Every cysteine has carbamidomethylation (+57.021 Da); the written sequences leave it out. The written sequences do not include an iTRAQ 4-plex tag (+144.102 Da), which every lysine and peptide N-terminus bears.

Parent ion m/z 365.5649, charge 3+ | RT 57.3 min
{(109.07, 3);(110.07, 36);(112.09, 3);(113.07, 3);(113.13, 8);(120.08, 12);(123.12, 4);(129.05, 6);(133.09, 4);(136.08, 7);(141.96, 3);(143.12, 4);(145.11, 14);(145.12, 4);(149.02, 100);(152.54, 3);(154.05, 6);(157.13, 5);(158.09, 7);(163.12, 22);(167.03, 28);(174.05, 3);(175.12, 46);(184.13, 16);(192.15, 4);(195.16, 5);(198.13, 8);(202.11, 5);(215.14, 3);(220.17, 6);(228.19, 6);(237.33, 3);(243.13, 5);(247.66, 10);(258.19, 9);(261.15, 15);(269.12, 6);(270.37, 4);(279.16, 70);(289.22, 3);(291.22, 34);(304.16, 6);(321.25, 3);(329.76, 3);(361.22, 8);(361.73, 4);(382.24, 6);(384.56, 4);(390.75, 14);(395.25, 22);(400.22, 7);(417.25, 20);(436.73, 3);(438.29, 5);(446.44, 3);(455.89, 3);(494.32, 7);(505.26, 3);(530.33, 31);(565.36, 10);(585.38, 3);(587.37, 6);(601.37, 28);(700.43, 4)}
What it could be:
* LHVAILER (0.99)
Error: -0.1 ppm
Share of listed intensity explained: 36%
Protein match: Plectin (PLEC, Q15149)
Protein positions: 510-517
Species: Homo sapiens
Observed mass: 1093.673 Da
Peaks accounted for:
{(109.07, 3) (unassigned);(110.07, 36) (H immonium);(112.09, 3) (R-NH3 immonium);(113.07, 3) (unassigned);(113.13, 8) (unassigned);(120.08, 12) (unassigned);(123.12, 4) (unassigned);(129.05, 6) (unassigned);(133.09, 4) (unassigned);(136.08, 7) (unassigned);(141.96, 3) (unassigned);(143.12, 4) (unassigned);(145.11, 14) (cleaved tag);(145.12, 4) (unassigned);(149.02, 100) (unassigned);(152.54, 3) (unassigned);(154.05, 6) (unassigned);(157.13, 5) (unassigned);(158.09, 7) (y1-NH3+);(163.12, 22) (unassigned);(167.03, 28) (unassigned);(174.05, 3) (unassigned);(175.12, 46) (y1+);(184.13, 16) (unassigned);(192.15, 4) (unassigned);(195.16, 5) (unassigned);(198.13, 8) (b2++);(202.11, 5) (unassigned);(215.14, 3) (unassigned);(220.17, 6) (unassigned);(228.19, 6) (unassigned);(237.33, 3) (unassigned);(243.13, 5) (unassigned);(247.66, 10) (b3++);(258.19, 9) (b1+);(261.15, 15) (unassigned);(269.12, 6) (unassigned);(270.37, 4) (unassigned);(279.16, 70) (unassigned);(289.22, 3) (unassigned);(291.22, 34) (unassigned);(304.16, 6) (y2+);(321.25, 3) (unassigned);(329.76, 3) (unassigned);(361.22, 8) (unassigned);(361.73, 4) (unassigned);(382.24, 6) (unassigned);(384.56, 4) (unassigned);(390.75, 14) (unassigned);(395.25, 22) (b2+);(400.22, 7) (y3-NH3+);(417.25, 20) (y3+);(436.73, 3) (unassigned);(438.29, 5) (unassigned);(446.44, 3) (unassigned);(455.89, 3) (unassigned);(494.32, 7) (b3+);(505.26, 3) (unassigned);(530.33, 31) (y4+);(565.36, 10) (b4+);(585.38, 3) (unassigned);(587.37, 6) (unassigned);(601.37, 28) (y5+);(700.43, 4) (y6+)}

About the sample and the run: In terms of species, the sample is from Homo sapiens. Sample conditions: strain: HCT116; material: cells; health: colorectal cancer; itraq mix: metastatic clone (116, 117) vs non-metastatic parent clone (114, 115). Enzyme used for proteolysis: trypsin. Tandem mass spectra were obtained on LTQ Orbitrap Velos.